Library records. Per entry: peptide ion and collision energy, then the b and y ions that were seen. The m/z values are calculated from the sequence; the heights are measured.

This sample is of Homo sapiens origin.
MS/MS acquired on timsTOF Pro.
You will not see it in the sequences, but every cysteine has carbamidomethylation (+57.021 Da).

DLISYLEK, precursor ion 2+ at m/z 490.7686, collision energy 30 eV
(229.118,66) [b(2)]
(276.155,100) [y(2)]
(389.239,71) [y(3)]
(552.303,52) [y(4)]
(639.335,88) [y(5)]
(752.419,66) [y(6)]

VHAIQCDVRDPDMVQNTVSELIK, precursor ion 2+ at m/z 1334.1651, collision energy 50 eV
(237.135,69) [b(2)]
(549.314,55) [b(5)]
(824.372,100) [b(7)]
(903.515,39) [y(8)]
(923.440,37) [b(8)]
(1194.568,56) [b(10)]
(1261.682,51) [y(11)]

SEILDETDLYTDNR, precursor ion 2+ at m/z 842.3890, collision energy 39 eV
(217.082,71) [b(2)]
(289.162,50) [y(2)]
(330.166,61) [b(3)]
(505.237,62) [y(4)]
(558.277,51) [b(5)]
(668.300,100) [y(5)]
(788.367,85) [b(7)]
(896.411,32) [y(7)]
(997.458,24) [y(8)]
(1016.478,16) [b(9)]
(1126.501,22) [y(9)]
(1241.528,47) [y(10)]
(1395.616,42) [b(12)]